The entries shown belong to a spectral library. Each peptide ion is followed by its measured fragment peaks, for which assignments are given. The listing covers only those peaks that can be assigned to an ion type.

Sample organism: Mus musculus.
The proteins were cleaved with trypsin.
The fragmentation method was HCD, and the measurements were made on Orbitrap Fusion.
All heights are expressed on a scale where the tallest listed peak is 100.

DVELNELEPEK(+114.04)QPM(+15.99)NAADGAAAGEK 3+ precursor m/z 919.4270
187.11 69 a2
215.10 52 b2
244.09 19 int. NE
333.17 27 y3
339.17 12 int. ELN-H2O
344.15 64 b3
357.18 26 int. ELN
371.20 20 int. K(+114.04)Q
404.22 21 y4
457.23 11 b4
469.24 25 int. PEK(+114.04)
475.25 18 y5
597.30 72 int. PEK(+114.04)Q
603.31 47 y7
609.78 23 y13++
683.29 9 b6-NH3
700.31 27 b6
718.34 25 y8
789.37 38 y9
795.37 11 b7-H2O
860.41 21 y10
899.42 16 y17-NH3++
907.92 47 y17++
974.45 33 y11
1154.54 48 y13-CH4SO
1218.54 100 y13
1329.58 14 y14-NH3
How sure: near certain, 99%

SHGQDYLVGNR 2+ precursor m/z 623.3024
110.07 6 H immonium
167.09 4 int. HG-CO
175.12 4 y1
195.09 6 int. HG
197.10 12 a2
207.09 3 b2-H2O
225.10 55 b2
264.11 3 b3-H2O
282.12 8 b3
329.16 2 y3-NH3
346.18 8 y3
410.18 2 b4
428.22 1 y4-NH3
445.25 7 y4
525.21 4 b5
558.34 6 y5
571.27 2 y10-NH3++
579.79 18 y10++
614.30 1 prec-H2O++
614.79 3 prec-NH3++
688.27 3 b6
721.40 21 y6
801.35 3 b7
836.43 15 y7
900.42 2 b8
947.46 3 y8-NH3
964.49 15 y8
1004.48 8 y9-NH3
1021.51 100 y9
How sure: near certain, 99%